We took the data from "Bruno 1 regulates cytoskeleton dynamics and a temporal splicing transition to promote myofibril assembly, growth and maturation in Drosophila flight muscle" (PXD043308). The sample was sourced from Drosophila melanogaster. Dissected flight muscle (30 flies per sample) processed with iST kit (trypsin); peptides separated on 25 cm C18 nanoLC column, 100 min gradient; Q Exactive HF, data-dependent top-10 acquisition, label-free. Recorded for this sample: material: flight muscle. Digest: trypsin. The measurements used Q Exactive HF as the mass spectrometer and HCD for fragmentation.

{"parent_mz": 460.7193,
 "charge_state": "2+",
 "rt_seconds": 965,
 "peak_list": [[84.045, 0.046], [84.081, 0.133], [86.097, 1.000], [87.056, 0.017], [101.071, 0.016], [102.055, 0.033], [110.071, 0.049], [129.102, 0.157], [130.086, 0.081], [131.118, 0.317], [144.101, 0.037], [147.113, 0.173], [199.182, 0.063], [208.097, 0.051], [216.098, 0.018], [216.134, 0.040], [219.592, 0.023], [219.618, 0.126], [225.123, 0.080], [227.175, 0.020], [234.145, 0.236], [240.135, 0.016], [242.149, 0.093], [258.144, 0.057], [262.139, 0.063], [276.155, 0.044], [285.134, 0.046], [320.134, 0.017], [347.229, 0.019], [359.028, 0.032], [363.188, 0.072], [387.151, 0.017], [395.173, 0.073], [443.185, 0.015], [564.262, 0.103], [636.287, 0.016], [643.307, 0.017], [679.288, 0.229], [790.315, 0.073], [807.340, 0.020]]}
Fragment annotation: 84.05 [immonium Q-NH3] | 84.08 [immonium K-NH3] | 86.10 [immonium L/I] | 87.06 [immonium N] | 101.07 [immonium Q] | 129.10 [y1-H2O] | 130.09 [y1-NH3] | 147.11 [y1] | 216.10 [int. NT] | 225.12 [b2-NH3] | 242.15 [b2] | 262.14 [y2] | 363.19 [y3] | 395.17 [y7-H2O++] | 564.26 [y5] | 679.29 [y6] | 790.32 [y7-NH3] | 807.34 [y7]
Matches: {"LQDSNTDK": 0.99}
Modifications: none
Chemical formula: C36H61N11O17
Calculated monoisotopic mass: 919.4247 Da
Precursor mass error: -0.7 ppm
Explained intensity: 65%
Bond coverage: 6 of 7
Source protein: Lysophospholipid acyltransferase 5 (nes, Q9VVX5)
Position in protein: 477-484
Precursor neutral mass: 919.424 Da
Residues the ladder does not order: S4-N5